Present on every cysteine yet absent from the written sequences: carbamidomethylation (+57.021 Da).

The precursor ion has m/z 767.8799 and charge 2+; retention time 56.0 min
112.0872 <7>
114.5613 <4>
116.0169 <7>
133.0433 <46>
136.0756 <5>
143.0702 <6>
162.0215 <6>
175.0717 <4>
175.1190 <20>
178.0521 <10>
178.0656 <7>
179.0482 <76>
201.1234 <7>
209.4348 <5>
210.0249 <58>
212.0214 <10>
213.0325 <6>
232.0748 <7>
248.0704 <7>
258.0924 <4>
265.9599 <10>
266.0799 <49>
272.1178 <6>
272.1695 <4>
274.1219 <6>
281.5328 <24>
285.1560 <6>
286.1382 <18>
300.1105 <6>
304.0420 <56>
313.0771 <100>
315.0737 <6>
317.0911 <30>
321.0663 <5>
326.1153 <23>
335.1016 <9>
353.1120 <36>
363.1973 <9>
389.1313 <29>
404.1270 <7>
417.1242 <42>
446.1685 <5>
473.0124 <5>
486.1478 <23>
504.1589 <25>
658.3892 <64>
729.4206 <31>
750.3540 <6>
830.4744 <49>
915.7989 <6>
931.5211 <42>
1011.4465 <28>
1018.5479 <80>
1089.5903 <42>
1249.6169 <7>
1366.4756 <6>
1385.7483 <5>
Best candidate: GDLCASTTAPVVSTR (confident)
Chemical formula: C62H107N19O24S; Calculated mass: 1533.7457 Da; Precursor error: -0.3 ppm; Explained intensity: 35%; Bonds covered: 9 of 14; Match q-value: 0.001; From protein: Keratin, type II cuticular Hb6 (KRT86, O43790); Protein positions: 438-452; Cleavage: one end was not made by the enzyme; Residues whose order the peaks leave open: G1-L3, P10-V12, S13-T14
Identified fragments: 112.0872: R-NH3 immonium; 133.0433: C(cam) immonium; 175.1190: y1; 286.1382: b3; 363.1973: y3; 446.1685: b4; 658.3892: y6; 729.4206: y7; 830.4744: y8; 931.5211: y9; 1018.5479: y10; 1089.5903: y11; 1249.6169: y12

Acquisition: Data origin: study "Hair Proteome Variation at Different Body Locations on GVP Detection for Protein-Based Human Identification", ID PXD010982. The sample was obtained from Homo sapiens. Sample conditions: material: hair. Peptides were produced with trypsin as the protease. The instrument was Q Exactive, and the fragmentation method was HCD.